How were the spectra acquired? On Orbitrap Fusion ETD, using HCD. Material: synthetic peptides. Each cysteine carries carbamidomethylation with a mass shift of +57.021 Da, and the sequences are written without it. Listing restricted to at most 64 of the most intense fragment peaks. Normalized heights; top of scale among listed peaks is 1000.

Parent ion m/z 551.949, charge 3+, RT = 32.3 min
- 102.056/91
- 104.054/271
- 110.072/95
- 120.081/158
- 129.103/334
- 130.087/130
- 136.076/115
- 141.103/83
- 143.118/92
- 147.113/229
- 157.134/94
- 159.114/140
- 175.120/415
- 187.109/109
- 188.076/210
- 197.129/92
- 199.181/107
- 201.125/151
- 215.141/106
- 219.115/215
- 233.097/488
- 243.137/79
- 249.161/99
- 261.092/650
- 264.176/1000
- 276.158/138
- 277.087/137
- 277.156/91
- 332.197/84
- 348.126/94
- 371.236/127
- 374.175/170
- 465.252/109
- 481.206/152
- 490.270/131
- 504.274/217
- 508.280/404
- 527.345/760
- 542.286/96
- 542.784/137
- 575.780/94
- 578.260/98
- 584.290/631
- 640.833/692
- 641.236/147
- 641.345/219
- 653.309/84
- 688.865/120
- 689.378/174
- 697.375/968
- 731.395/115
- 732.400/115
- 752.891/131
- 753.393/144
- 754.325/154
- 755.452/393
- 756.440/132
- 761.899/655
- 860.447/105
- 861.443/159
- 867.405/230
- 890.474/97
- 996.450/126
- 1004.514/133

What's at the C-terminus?
It is arginine (R).

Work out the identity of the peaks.
175.120 is y1+, 527.345 is y4+, 264.176 is y4++, 504.274 is y8++, 584.290 is y9++, 640.833 is y10++, 697.375 is y11++, 465.252 is y11+++, 761.899 is y12++, 261.092 is b2+, 374.175 is b3+, 575.780 is y9-NH3++, 688.865 is y11-NH3++, 752.891 is y12-H2O++, 753.393 is y12-NH3++, 653.309 is b11-H2O++, 233.097 is a2+, 197.129 is int PV, 215.141 is int EL-CO, 243.137 is int EL, 481.206 is int HEVD, 102.056 is E immonium, 104.054 is M immonium, 110.072 is H immonium, 641.345 is y10++ iso1, 689.378 is y11-NH3++ iso1

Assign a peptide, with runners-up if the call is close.
* MELLCHEVDPVRR (prob. 0.99)